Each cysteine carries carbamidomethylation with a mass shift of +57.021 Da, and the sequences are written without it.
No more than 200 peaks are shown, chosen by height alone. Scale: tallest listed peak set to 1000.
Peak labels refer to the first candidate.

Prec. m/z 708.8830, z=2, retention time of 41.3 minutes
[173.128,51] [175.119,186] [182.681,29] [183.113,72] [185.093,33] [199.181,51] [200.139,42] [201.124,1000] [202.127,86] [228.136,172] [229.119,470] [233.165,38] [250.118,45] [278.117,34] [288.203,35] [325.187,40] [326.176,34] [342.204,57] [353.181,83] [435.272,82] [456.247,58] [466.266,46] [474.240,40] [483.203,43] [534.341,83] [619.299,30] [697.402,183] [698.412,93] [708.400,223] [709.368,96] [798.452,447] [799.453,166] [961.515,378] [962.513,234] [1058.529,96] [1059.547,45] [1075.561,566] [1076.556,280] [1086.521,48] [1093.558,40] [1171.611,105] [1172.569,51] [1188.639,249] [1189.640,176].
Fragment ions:
* 175.119 = y1 +R
* 288.203 = y2 +I
* 435.272 = y3 +F
* 534.341 = y4 +V
* 697.402 = y5 +Y
* 798.452 = y6 +T
* 961.515 = y7 +Y
* 1075.561 = y8 +N
* 1188.639 = y9 +L
* 229.119 = b2 +DI
* 342.204 = b3 +L
* 456.247 = b4 +N
* 1058.529 = y8-NH3
* 1171.611 = y9-NH3
* 201.124 = a2
* 200.139 = int LN-CO
* 228.136 = int LN
* 202.127 = a2 isotope
* 698.412 = y5 isotope
* 799.453 = y6 isotope
* 962.513 = y7 isotope
* 1076.556 = y8 isotope
* 1189.640 = y9 isotope
Likeliest peptide: DILNYTYVFIR
ID confidence: 99%
Other possibilities: n/a
Elemental formula: C68H101N15O18
Calculated mass: 1415.7449 Da
Error: +4.6 ppm
Explained intensity: 82%
Backbone bonds with an ion: 9 of 10
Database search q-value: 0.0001
Stretches of unproven order: D1-I2

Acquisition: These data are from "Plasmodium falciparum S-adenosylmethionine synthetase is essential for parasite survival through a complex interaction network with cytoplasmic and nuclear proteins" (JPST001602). The sample: organism: Plasmodium falciparum; strain: NF54; extract: streptavidin pull-down of biotinylated proteins; method: nanoLC-MS/MS Orbitrap Exploris 480 DDA positive mode. Digestion enzyme: trypsin. The fragmentation method was HCD.